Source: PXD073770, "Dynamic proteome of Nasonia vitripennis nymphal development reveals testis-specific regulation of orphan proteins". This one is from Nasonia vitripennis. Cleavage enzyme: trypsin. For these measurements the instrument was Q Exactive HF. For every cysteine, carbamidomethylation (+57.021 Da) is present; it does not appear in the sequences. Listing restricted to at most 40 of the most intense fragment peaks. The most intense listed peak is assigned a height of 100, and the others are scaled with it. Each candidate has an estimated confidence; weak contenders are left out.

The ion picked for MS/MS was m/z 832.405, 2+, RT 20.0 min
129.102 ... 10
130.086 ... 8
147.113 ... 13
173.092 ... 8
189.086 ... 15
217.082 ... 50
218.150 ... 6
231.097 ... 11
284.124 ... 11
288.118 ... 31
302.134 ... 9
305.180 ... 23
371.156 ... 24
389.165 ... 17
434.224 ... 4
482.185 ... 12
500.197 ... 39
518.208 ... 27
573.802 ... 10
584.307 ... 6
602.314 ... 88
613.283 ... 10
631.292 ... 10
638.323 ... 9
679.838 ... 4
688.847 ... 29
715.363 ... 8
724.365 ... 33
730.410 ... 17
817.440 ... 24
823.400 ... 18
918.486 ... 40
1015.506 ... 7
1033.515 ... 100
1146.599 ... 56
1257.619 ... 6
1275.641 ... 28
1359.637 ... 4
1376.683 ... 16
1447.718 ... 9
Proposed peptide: SEATEIDTSKPAESAK, 0.99
Mods: none; Chemical formula: C68H114N18O30; Calculated monoisotopic mass: 1662.7948 Da; Stretches of unproven order: S1-E2, P11-A12
Fragment ions:
129.102 ... 10 y1-H2O
130.086 ... 8 y1-NH3
147.113 ... 13 y1
173.092 ... 8 internal AT
189.086 ... 15 a2
217.082 ... 50 b2
218.150 ... 6 y2
231.097 ... 11 internal TE
284.124 ... 11 internal EAT-H2O
288.118 ... 31 b3
302.134 ... 9 internal EAT
305.180 ... 23 y3
371.156 ... 24 b4-H2O
389.165 ... 17 b4
434.224 ... 4 y4
482.185 ... 12 unassigned
500.197 ... 39 b5-H2O
518.208 ... 27 b5
573.802 ... 10 y11++
584.307 ... 6 y6-H2O
602.314 ... 88 y6
613.283 ... 10 b6-H2O
631.292 ... 10 b6
638.323 ... 9 y12++
679.838 ... 4 y13-H2O++
688.847 ... 29 y13++
715.363 ... 8 y14-H2O++
724.365 ... 33 y14++
730.410 ... 17 y7
817.440 ... 24 y8
823.400 ... 18 p-H2O++
918.486 ... 40 y9
1015.506 ... 7 y10-H2O
1033.515 ... 100 y10
1146.599 ... 56 y11
1257.619 ... 6 y12-H2O
1275.641 ... 28 y12
1359.637 ... 4 b13
1376.683 ... 16 y13
1447.718 ... 9 y14